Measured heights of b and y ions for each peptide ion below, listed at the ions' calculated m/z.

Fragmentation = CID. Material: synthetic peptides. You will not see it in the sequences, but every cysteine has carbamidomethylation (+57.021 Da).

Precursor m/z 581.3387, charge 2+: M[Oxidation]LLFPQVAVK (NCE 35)
246.181 19 y(2)
261.127 300 b(2)
317.218 35 y(3)
321.203 7 y(6)++
374.211 638 b(3)
394.737 6 y(7)++
416.287 10 y(4)
451.279 7 y(8)++
521.279 256 b(4)
544.345 17 y(5)
618.332 6 b(5)
641.398 621 y(6)
746.391 10 b(6)
788.466 999 y(7)
845.459 52 b(7)
901.551 551 y(8)
916.496 36 b(8)
1014.635 20 y(9)
1015.565 110 b(9)

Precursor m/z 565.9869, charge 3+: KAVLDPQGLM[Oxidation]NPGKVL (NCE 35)
180.136 1 y(3)++
200.139 2 b(2)
231.170 80 y(2)
257.173 6 y(5)++
264.163 1 b(5)++
299.208 4 b(3)
312.689 2 b(6)++
314.195 10 y(6)++
359.265 14 y(3)
376.719 21 b(7)++
387.713 14 y(7)++
405.229 21 b(8)++
412.292 29 b(4)
416.287 8 y(4)
444.255 14 y(8)++
461.771 51 b(9)++
472.765 14 y(9)++
513.340 197 y(5)
527.319 66 b(5)
535.289 50 b(10)++
585.321 40 y(11)++
592.311 72 b(11)++
624.372 3 b(6)
627.382 47 y(6)
640.837 8 b(12)++
642.834 13 y(12)++
669.348 48 b(13)++
699.376 9 y(13)++
733.395 794 b(14)++
748.911 7 y(14)++
752.430 20 b(7)
774.418 89 y(7)
782.929 999 b(15)++
809.452 19 b(8)
887.502 10 y(8)
922.536 15 b(9)
944.523 11 y(9)
1069.571 7 b(10)
1072.582 1 y(10)
1169.635 1 y(11)
1183.614 10 b(11)
1284.662 1 y(12)
1337.688 1 b(13)

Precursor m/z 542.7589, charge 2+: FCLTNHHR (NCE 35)
175.119 616 y(1)
282.143 157 y(4)++
308.106 713 b(2)
312.178 542 y(2)
387.174 185 b(6)++
389.209 313 y(6)++
421.190 126 b(3)
449.237 422 y(3)
469.225 509 y(7)++
522.238 538 b(4)
563.280 353 y(4)
636.281 113 b(5)
664.327 767 y(5)
773.340 285 b(6)
777.411 999 y(6)
910.399 459 b(7)
937.442 193 y(7)

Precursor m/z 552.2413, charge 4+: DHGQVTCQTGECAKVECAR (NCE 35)
175.119 161 y(1)
203.597 19 y(3)++
219.590 24 b(4)++
246.156 24 y(2)
253.093 77 b(2)
268.118 47 y(4)++
269.124 29 b(5)++
278.481 16 y(7)+++
310.115 68 b(3)
317.652 18 y(5)++
319.648 118 b(6)++
381.700 72 y(6)++
393.846 42 y(10)+++
399.664 140 b(7)++
406.187 101 y(3)
417.219 249 y(7)++
438.173 145 b(4)
463.693 268 b(8)++
470.215 261 y(12)+++
497.234 170 y(8)++
514.217 772 b(9)++
523.559 999 y(13)+++
524.889 544 b(14)+++
535.229 591 y(4)
537.242 790 b(5)
542.727 169 b(10)++
557.241 293 y(14)+++
561.755 190 y(9)++
590.264 757 y(15)+++
590.266 757 y(10)++
607.249 160 b(11)++
632.950 264 y(16)+++
634.298 511 y(5)
638.289 359 b(6)
640.790 579 y(11)++
651.957 246 y(17)+++
654.270 555 b(17)+++
677.949 327 b(18)+++
687.264 488 b(12)++
697.644 256 y(18)+++
704.819 990 y(12)++
722.783 125 b(13)++
762.393 260 y(6)
784.834 156 y(13)++
798.320 96 b(7)
833.430 49 y(7)
835.358 68 y(14)++
836.364 48 b(15)++
926.378 37 b(8)
977.432 12 y(17)++
993.460 9 y(8)
1016.419 4 b(18)++
1027.426 10 b(9)
1084.448 2 b(10)
1122.503 1 y(9)
1179.525 4 y(10)
1213.490 1 b(11)

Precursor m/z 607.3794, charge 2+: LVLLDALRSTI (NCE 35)
213.160 247 b(2)
233.150 83 y(2)
295.187 3 y(5)++
320.182 164 y(3)
326.244 352 b(3)
388.219 3 y(7)++
439.328 246 b(4)
447.792 339 b(8)++
476.283 721 y(4)
491.308 109 b(9)++
501.303 295 y(9)++
541.832 966 b(10)++
550.837 105 y(10)++
554.355 212 b(5)
589.367 999 y(5)
625.392 223 b(6)
660.404 268 y(6)
738.476 375 b(7)
775.431 868 y(7)
888.515 471 y(8)
894.577 807 b(8)
981.609 270 b(9)
1001.599 695 y(9)
1082.657 324 b(10)
1100.667 35 y(10)

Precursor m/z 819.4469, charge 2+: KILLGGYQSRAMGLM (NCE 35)
242.186 5 b(2)
263.142 29 y(2)
320.164 59 y(3)
355.270 76 b(3)
373.234 42 b(7)++
383.191 19 y(7)++
437.263 14 b(8)++
447.220 22 y(8)++
451.204 20 y(4)
468.354 150 b(4)
522.241 69 y(5)
525.376 132 b(5)
557.263 71 y(10)++
558.830 45 b(10)++
582.397 60 b(6)
594.348 54 b(11)++
642.315 84 y(12)++
659.869 379 b(12)++
678.343 157 y(6)
688.379 322 b(13)++
744.921 999 b(14)++
745.461 576 b(7)
755.399 644 y(14)++
765.375 195 y(7)
873.519 120 b(8)
893.433 180 y(8)
960.551 44 b(9)
1056.496 181 y(9)
1113.518 280 y(10)
1116.652 141 b(10)
1170.539 907 y(11)
1187.690 68 b(11)
1283.624 354 y(12)
1318.730 39 b(12)
1375.751 10 b(13)
1396.708 340 y(13)
1488.836 15 b(14)
1509.792 85 y(14)

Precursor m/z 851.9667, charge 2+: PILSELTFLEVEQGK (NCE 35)
324.228 146 b(3)
332.193 95 y(3)
401.719 1 y(7)++
411.260 69 b(4)
461.235 252 y(4)
475.253 3 y(8)++
540.303 249 b(5)
560.304 354 y(5)
582.319 3 y(10)++
653.387 372 b(6)
689.346 567 y(6)
690.356 138 y(12)++
746.898 29 y(13)++
754.435 227 b(7)
802.430 687 y(7)
803.440 219 y(14)++
901.503 186 b(8)
949.499 741 y(8)
1014.587 221 b(9)
1050.547 999 y(9)
1143.630 238 b(10)
1163.631 566 y(10)
1242.698 216 b(11)
1292.673 223 y(11)
1371.741 127 b(12)
1379.705 408 y(12)
1492.789 401 y(13)
1499.799 90 b(13)
1556.821 19 b(14)
1605.873 9 y(14)

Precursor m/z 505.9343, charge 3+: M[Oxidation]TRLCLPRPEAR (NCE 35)
175.119 54 y(1)
188.103 1 y(3)++
203.099 1 b(3)++
236.629 4 y(4)++
246.156 466 y(2)
249.090 12 b(2)
259.641 6 b(4)++
339.657 9 b(5)++
363.206 41 y(6)++
375.199 10 y(3)
405.191 22 b(3)
419.748 26 y(7)++
444.725 17 b(7)++
472.251 70 y(4)
499.764 189 y(8)++
518.276 5 b(4)
522.776 63 b(8)++
556.306 39 y(9)++
571.302 37 b(9)++
628.353 31 y(5)
634.356 15 y(10)++
635.823 999 b(10)++
678.306 37 b(5)
725.405 3 y(6)
791.390 30 b(6)
838.489 2 y(7)
888.443 1 b(7)
1368.753 1 y(11)

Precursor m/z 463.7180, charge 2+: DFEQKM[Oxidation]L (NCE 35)
132.102 19 y(1)
263.103 510 b(2)
268.149 3 y(4)++
279.137 106 y(2)
324.653 6 b(5)++
332.670 79 y(5)++
392.145 233 b(3)
398.171 533 b(6)++
406.205 77 y(6)++
407.232 264 y(3)
520.204 120 b(4)
535.291 473 y(4)
648.299 245 b(5)
664.333 999 y(5)
795.334 528 b(6)
811.402 2 y(6)